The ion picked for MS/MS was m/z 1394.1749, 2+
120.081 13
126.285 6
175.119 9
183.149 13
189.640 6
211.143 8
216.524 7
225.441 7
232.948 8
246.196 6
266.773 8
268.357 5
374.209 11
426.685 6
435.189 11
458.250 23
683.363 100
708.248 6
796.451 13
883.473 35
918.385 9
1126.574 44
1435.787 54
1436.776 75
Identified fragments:
683.363	y5
1435.787	y12
1126.574	y9
883.473	y7
458.250	y3
796.451	y6
183.149	int(PI-CO)
120.081	immonium F
374.209	int(PIY)
435.189	b4
175.119	y1
211.143	int(PI)
Peptide call: FADTPIYNDEADPLVGWSLPQPWR
Probability correct: 90%
PTMs: none; Calculated monoisotopic mass: 2786.3340 Da; Precursor error: +0.4 ppm; Matched intensity: 69%; Bonds covered: 8 of 23; Protein match: Alpha-L-iduronidase (IDUA, P35475); Residues: 290-313; Order not fixed by the main ion series: F1-T4, P5-D12, P13-V15, G16-W17, P20-Q21, P22-W23

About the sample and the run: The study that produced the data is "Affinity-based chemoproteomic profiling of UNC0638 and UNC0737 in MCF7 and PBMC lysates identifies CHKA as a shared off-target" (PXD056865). Source organism: Homo sapiens. Recorded for this sample: strain: MCF7; material: whole cell lysate; extract: affinity pull-down on immobilised UNC0965 (biotinylated UNC0638). Protease: trypsin. Instrument: Q Exactive. Fragment peaks have been charge-reduced to 1+ wherever their charge could be determined.